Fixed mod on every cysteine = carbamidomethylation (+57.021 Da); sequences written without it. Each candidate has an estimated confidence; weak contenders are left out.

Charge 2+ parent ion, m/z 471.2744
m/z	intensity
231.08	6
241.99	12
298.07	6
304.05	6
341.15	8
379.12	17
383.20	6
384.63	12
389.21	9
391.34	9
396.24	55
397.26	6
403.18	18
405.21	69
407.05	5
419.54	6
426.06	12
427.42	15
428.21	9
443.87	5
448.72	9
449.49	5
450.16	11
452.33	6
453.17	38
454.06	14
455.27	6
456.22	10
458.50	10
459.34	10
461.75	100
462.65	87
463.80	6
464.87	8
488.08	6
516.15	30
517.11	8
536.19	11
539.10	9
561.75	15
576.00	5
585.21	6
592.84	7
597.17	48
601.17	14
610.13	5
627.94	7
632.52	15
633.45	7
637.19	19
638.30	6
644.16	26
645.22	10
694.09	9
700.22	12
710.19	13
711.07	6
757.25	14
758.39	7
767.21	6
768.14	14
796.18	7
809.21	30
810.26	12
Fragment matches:
298.07 b3
304.05 y2
379.12 y6++
403.18 y3
426.06 b4
516.15 y4
517.11 y4 M+1
539.10 b5
644.16 y5
645.22 y5 M+1
757.25 y6
758.39 y6 M+1
767.21 b7
Call: SPLQLVER
Match confidence: 0.99
Modifications: none | Error: +0.1 ppm | Cleavages seen: 6 of 7 | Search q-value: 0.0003 | Taxon: Ceratopteris richardii | Observed mass: 940.534 Da | Stretches of unproven order: S1-P2

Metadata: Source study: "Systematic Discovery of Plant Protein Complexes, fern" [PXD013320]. Sample: Ceratopteris richardii. Sample details: run type: fraction series; material: frond extract; extract: native extract, size exclusion chromatography. Enzyme: trypsin. Acquisition was done on Orbitrap Fusion. Fragment tolerance: 0.5 m/z.